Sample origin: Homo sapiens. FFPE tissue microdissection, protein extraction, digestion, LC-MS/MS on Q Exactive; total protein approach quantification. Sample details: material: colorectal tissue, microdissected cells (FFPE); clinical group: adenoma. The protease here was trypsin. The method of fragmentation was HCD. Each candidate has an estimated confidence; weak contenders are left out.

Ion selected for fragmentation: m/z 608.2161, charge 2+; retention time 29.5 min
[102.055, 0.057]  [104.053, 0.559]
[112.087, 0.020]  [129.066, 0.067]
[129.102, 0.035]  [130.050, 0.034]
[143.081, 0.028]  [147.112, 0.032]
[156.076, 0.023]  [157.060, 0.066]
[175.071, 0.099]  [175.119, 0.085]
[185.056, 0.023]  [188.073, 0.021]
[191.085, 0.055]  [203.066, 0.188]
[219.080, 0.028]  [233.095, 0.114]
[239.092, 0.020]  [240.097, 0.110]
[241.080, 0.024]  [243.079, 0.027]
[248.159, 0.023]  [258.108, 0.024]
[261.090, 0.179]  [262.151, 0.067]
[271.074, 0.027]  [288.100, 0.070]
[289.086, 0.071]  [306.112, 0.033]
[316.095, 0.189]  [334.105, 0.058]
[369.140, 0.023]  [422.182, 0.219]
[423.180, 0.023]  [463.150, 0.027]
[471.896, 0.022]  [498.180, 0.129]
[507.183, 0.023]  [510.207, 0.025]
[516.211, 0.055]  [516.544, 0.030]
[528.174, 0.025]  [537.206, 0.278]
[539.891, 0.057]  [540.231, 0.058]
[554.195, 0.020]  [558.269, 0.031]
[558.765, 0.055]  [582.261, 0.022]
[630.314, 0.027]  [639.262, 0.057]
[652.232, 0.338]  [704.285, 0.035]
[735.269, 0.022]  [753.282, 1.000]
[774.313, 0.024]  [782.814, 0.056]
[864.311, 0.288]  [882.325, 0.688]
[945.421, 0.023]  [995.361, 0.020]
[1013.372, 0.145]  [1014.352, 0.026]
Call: DSMETDDC(+57.02)SR
Conf.: 99%
Modified residues: carbamidomethylation on C8 | Elemental formula: C43H70N14O23S2 | Calculated monoisotopic mass: 1214.4180 Da | Matched intensity: 78% | Cleavages seen: 8 of 9 | Protein's organism: Homo sapiens | Neutral mass: 1214.418 Da
Annotation:
175.119: y_1
262.151: y_2
422.182: y_3
537.206: y_4
652.232: y_5
753.282: y_6
882.325: y_7
1013.372: y_8
507.183: y_8 2+
203.066: b_2
334.105: b_3
463.150: b_4
735.269: y_6-H2O
864.311: y_7-H2O
995.361: y_8-H2O
498.180: y_8-H2O 2+
185.056: b_2-H2O
316.095: b_3-H2O
175.071: a_2
306.112: a_3
191.085: int. SM-CO
219.080: int. SM
233.095: int. ME-CO
243.079: int. ME-H2O
261.090: int. ME
102.055: immonium E
104.053: immonium M
112.087: immonium R-NH3